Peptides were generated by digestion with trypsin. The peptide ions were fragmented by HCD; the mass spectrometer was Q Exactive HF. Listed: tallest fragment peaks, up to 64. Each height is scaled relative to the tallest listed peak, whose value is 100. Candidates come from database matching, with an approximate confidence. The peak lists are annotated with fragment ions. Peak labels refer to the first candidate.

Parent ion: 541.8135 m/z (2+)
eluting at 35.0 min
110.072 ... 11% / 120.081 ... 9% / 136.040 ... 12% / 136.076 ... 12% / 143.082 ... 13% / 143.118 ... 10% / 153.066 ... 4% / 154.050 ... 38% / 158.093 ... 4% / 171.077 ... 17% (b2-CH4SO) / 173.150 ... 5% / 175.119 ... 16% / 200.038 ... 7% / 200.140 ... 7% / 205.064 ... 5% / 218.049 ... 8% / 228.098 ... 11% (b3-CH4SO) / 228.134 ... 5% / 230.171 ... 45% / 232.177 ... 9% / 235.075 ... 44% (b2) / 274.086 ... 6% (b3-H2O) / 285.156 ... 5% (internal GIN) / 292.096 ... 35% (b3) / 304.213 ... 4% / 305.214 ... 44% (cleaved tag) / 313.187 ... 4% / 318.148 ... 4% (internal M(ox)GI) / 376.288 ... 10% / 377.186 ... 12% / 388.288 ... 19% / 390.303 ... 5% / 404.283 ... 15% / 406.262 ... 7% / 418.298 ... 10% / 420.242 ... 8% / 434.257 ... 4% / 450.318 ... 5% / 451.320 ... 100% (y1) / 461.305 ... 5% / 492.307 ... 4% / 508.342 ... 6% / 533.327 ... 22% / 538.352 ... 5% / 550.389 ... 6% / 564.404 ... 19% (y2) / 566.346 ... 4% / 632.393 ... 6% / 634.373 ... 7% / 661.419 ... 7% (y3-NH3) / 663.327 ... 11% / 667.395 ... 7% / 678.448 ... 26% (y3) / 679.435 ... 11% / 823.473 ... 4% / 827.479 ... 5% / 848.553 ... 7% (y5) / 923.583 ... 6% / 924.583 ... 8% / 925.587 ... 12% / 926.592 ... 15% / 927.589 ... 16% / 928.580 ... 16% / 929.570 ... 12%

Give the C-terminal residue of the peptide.
K, that is, lysine.

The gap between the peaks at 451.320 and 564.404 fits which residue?
Gap of 113.084 observed, consistent with residue mass 113.084 for leucine or isoleucine (L/I).

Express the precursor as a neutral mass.
1081.612 Da, which is the difference m/z − 1.00728 multiplied by 2.

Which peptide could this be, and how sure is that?
SM(ox)GINLK(tmtpro)
P(correct): 99%

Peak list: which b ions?
b2 and b3.

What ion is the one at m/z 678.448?
m/z 678.448 is due to y3, that is, the last 3 residues (NLK), charge 1+.

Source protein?
Chaperone protein ClpC1, chloroplastic (CLPC1, Q9FI56), residues 144 to 150; it is shared, with other genes numbering 8.

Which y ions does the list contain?
y1, y2, y3 and y5.